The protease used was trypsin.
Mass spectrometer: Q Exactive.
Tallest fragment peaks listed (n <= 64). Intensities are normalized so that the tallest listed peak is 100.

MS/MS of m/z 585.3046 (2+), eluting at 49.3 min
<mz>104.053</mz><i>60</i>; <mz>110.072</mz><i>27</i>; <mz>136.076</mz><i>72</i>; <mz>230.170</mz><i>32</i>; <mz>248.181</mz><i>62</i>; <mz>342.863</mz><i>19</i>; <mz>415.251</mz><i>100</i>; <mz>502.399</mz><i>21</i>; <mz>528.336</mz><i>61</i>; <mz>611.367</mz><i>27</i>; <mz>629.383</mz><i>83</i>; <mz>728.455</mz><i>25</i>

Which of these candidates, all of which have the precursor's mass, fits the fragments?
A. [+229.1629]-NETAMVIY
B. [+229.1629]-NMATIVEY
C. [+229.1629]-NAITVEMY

Answer: C

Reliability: 0.95
Ions assigned:
* 415.251 = b2
* 629.383 = b4
* 136.076 = imm. Y
* 528.336 = b3
* 104.053 = imm. M
* 230.170 = cleaved tag
* 611.367 = b4-H2O
* 728.455 = b5